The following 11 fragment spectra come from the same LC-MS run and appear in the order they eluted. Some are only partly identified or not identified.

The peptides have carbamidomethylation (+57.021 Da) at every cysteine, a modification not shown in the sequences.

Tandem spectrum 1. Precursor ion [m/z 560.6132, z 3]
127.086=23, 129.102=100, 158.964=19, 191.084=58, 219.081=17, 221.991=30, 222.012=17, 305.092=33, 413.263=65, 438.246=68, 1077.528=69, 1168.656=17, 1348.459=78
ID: M[Oxidation]AQGAKPGEGGELPGHK - low
Assignments:
y4 438.246
y11 1077.528
b2 219.081
y1-H2O 129.102
a2 191.084

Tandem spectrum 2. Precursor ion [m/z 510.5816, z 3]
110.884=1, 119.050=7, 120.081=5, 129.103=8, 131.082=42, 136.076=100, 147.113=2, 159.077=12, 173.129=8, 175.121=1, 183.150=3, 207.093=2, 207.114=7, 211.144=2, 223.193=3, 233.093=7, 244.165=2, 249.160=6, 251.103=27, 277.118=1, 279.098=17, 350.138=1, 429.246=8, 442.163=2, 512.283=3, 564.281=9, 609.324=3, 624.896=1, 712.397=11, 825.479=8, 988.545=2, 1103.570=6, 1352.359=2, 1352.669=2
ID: no reliable match

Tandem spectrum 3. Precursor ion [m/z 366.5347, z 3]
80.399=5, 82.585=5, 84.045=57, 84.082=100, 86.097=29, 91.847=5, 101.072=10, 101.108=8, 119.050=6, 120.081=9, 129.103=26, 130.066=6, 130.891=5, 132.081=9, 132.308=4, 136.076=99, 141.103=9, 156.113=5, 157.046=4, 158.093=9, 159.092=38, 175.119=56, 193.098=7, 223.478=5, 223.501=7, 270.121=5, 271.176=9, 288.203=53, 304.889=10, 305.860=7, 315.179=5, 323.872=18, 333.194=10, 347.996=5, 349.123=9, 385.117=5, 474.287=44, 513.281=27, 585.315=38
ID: KFGYQWLR - medium
Assignments:
y1 175.119
y2 288.203
y3 474.287
b3 333.194
y1-NH3 158.093
y2-NH3 271.176
y4-NH3 585.315
b3-H2O 315.179
a1 101.108
imm. Q-NH3 84.045
imm. K-NH3 84.082
imm. L/I 86.097
imm. Q 101.072
imm. F 120.081
imm. Y 136.076
imm. W 159.092

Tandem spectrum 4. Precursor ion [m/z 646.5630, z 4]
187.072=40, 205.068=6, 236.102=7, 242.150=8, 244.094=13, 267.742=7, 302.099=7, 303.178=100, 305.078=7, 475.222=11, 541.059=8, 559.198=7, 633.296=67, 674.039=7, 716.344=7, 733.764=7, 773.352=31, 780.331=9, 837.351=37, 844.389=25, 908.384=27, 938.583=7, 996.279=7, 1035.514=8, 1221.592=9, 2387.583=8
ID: unassigned

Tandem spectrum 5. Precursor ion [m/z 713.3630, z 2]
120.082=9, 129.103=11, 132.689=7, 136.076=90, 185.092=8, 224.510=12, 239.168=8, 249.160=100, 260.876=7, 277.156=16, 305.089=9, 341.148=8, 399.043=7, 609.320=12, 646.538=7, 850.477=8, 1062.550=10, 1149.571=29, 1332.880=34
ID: no confident match

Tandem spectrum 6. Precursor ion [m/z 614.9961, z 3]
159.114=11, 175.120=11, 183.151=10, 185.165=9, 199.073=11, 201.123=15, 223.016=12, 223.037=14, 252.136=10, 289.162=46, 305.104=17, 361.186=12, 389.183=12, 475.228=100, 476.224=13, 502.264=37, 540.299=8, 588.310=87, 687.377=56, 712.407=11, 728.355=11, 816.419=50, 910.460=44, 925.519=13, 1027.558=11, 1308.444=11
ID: IPAGYPLESVEVIGENR - high
PTMs: none
Matched intensity: 74%
Protein: E3 ubiquitin-protein ligase listerin (SMACR_04659, A0A8S8ZRZ2)
Assignments:
y1 175.120
y2 289.162
y4 475.228
y5 588.310
y6 687.377
y7 816.419
b5 502.264
b7 712.407
b10 1027.558
b9-H2O 910.460
a2 183.151
int. PAGY 389.183

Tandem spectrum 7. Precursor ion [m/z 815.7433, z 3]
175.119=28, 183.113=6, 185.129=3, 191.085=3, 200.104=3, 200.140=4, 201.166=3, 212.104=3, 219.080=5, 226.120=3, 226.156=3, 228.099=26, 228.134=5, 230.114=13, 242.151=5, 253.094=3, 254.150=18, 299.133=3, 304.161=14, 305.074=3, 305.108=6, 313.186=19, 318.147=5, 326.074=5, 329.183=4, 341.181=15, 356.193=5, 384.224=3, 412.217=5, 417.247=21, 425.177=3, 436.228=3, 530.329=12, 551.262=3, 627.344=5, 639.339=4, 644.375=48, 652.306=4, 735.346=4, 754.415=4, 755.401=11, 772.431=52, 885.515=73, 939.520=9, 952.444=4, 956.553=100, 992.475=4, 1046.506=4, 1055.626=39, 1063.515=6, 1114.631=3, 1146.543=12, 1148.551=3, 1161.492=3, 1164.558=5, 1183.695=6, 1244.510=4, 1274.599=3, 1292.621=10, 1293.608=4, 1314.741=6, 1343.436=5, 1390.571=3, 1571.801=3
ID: no reliable match

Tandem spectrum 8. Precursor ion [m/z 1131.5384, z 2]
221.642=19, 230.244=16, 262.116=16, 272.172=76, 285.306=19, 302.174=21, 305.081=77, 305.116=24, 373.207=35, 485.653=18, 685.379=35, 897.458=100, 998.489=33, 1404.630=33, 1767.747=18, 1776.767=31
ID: TSIAIDEQDQYTPDNWLPR - fairly high
PTMs: none
Matched intensity: 64%
Protein: Nitrate reductase [NADPH] (SMACR_07620, A0A8S8ZWY3)
Assignments:
y2 272.172
y5 685.379
y7 897.458
y8 998.489
y11 1404.630
y14 1776.767
b3 302.174
b4 373.207

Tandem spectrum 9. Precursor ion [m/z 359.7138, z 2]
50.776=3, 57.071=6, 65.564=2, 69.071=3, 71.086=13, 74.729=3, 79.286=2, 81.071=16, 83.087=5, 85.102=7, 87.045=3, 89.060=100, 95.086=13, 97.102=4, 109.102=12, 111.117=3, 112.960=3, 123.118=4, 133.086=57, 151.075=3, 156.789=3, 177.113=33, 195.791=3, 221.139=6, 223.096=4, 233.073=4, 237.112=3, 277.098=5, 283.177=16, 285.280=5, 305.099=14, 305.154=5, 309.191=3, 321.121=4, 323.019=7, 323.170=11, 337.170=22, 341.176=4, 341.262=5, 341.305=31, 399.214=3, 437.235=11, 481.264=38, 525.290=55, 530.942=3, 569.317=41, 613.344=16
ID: unassigned

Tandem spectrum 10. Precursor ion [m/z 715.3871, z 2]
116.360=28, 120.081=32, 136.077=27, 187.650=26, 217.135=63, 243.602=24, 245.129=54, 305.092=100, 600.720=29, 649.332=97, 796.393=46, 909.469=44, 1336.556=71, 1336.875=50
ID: LYPFLFPFETR - medium
Assignments:
y5 649.332
y6 796.393
y7 909.469
imm. F 120.081
imm. Y 136.077

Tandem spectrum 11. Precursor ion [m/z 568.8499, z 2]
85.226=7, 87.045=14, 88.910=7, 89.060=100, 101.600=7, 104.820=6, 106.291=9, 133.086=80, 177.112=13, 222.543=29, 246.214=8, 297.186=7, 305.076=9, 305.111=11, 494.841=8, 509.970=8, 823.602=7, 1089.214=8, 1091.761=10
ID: unidentified

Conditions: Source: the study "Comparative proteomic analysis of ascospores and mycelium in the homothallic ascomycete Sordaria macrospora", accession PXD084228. Species of origin: Sordaria macrospora. The study compares the proteomes of wild-type Sordaria macrospora sexual spores (ascospores) and vegetative mycelium to understand spore stress resistance. Three biological replicates per stage were analysed by label-free quantitative LC-MS after gel fractionation of each sample. For digestion, trypsin was used. MS instrument: Q Exactive HF | fragmentation: HCD.